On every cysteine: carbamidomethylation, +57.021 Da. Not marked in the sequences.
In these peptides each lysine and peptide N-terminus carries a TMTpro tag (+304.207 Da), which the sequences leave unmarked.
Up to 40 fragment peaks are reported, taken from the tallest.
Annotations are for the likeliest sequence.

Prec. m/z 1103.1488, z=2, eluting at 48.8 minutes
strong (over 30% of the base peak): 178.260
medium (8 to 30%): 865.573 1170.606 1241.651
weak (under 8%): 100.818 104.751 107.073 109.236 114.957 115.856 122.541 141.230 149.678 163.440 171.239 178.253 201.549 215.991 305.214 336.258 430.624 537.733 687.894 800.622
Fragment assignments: 1170.61 [y11]; 1241.65 [y12]; 865.57 [b2]; 305.21 [intact tag]
Candidate: QKVAPLGAELQESAR
Confidence: 0.60
Alternatives: none
Measured neutral mass: 2204.283 Da

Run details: organism=Mus musculus. Experimental condition: material: heart. For digestion, trypsin was used. Instrument: Orbitrap Fusion Lumos, HCD.